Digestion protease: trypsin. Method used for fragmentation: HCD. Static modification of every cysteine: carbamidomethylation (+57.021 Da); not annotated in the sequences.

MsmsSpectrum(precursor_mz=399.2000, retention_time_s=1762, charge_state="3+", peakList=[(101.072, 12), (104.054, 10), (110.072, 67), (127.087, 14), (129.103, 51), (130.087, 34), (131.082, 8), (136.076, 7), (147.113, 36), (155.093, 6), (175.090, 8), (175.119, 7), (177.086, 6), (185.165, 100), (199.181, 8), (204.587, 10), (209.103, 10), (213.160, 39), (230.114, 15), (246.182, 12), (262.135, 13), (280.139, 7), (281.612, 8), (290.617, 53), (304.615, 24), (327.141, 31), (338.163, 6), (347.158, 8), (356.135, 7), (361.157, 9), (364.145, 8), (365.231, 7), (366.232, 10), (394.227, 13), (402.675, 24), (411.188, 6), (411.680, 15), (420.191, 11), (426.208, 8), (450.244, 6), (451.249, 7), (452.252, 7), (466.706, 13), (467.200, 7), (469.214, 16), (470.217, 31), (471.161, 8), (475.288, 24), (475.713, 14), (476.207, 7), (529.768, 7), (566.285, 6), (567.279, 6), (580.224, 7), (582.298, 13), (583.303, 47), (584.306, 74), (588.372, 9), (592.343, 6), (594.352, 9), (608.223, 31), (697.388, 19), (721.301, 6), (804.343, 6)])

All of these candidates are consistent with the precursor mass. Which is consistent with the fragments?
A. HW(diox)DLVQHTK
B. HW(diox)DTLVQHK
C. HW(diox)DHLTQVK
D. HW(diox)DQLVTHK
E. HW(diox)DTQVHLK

C

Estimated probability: 0.90
Peaks accounted for: 147.113 -> y1; 246.182 -> y2; 475.288 -> y4; 588.372 -> y5; 529.768 -> y8++; 356.135 -> b2; 471.161 -> b3; 608.223 -> b4; 304.615 -> b4++; 721.301 -> b5; 361.157 -> b5++; 411.680 -> b6++; 475.713 -> b7++; 129.103 -> y1-H2O; 130.087 -> y1-NH3; 804.343 -> b6-H2O; 402.675 -> b6-H2O++; 466.706 -> b7-H2O++; 467.200 -> b7-NH3++; 580.224 -> a4; 101.072 -> immonium Q; 110.072 -> immonium H